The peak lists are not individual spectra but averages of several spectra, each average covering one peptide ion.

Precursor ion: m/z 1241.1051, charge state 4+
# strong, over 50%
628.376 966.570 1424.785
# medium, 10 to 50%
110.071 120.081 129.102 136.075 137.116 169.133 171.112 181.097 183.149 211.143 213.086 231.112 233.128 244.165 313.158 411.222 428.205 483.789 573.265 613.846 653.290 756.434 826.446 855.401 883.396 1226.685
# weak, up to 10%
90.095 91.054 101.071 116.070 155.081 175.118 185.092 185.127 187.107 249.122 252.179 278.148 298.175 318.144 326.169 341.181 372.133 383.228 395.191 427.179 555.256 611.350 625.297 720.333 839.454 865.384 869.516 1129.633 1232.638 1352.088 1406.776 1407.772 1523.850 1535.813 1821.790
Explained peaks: 101.07 immonium Q, 110.07 immonium H, 120.08 immonium F, 136.08 immonium Y, 155.08 PG internal, 175.12 y1+, 183.15 PL-CO internal, 185.09 DP-CO internal, 187.11 SV internal, 211.14 PL internal, 213.09 DP internal, 298.18 VPT internal, 341.18 PGSV internal, 411.22 PVDV internal, 427.18 DPVD internal, 483.79 y9++, 611.35 y6-NH3+, 613.85 y11++, 628.38 y6+, 756.43 y7+, 869.52 y8+, 966.57 y9+, 1129.63 y10+, 1226.69 y11+, 1406.78 y13-H2O+, 1407.77 y13-H2O+ 13C, 1424.79 y13+, 1523.85 y14+
Candidate: RFMSTAM(+15.99)FYPCN(+0.98)YGYINHTLSLDGDPVDVLVPTPYPLQPGSVIR
Assignment confidence: about even
Other possibilities: RFM(+15.99)STAMFYPCNYGYIN(+0.98)HTLSLDGDPVDVLVPTPYPLQPGSVIR [less likely]; RFM(+15.99)STAMFYPCN(+0.98)YGYINHTLSLDGDPVDVLVPTPYPLQPGSVIR [less likely]
The doubt is over which residue is modified.

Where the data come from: organism=Escherichia coli. Peptides were fragmented with HCD.